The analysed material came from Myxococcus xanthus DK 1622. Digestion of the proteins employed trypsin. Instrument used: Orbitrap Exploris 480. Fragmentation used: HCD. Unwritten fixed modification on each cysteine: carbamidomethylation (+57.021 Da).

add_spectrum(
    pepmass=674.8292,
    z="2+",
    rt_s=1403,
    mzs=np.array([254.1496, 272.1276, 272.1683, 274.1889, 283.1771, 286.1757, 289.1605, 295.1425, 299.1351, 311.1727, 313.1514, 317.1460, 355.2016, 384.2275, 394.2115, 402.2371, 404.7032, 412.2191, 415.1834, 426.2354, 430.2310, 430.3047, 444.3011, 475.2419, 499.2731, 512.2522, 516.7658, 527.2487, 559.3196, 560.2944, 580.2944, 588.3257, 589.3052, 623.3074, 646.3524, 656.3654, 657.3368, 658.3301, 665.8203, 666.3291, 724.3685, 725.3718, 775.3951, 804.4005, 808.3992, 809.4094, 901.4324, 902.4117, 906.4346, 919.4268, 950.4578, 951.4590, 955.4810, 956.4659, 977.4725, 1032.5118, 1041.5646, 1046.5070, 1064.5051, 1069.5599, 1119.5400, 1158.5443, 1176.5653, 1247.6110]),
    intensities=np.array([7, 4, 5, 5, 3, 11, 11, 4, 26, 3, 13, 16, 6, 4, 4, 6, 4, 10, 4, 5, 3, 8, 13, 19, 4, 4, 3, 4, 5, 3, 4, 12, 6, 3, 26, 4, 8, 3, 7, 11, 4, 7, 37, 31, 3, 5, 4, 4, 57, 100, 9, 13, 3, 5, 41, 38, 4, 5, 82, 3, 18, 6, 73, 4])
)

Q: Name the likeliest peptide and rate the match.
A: TAGSIDESLWNR, almost certain, 99%

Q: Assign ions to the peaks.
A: 289.1605: y2 | 299.1351: b4-H2O | 317.1460: b4 | 402.2371: a5 | 412.2191: b5-H2O | 430.2310: b5 | 475.2419: y3 | 527.2487: b6-H2O | 588.3257: y4 | 658.3301: y5-NH3 | 665.8203: parent-H2O(2+) | 804.4005: y6 | 919.4268: y7 | 1032.5118: y8 | 1119.5400: y9 | 1158.5443: y10-H2O | 1176.5653: y10 | 1247.6110: y11
Apparently also in the isolation window: TALSAMESDGIVR, 2+, precursor 675.34. Ions: 274.1889: y2 | 286.1757: b3 | 559.3196: y5 | 646.3524: y6 | 775.3951: y7 | 906.4346: y8 | 977.4725: y9 | 1064.5051: y10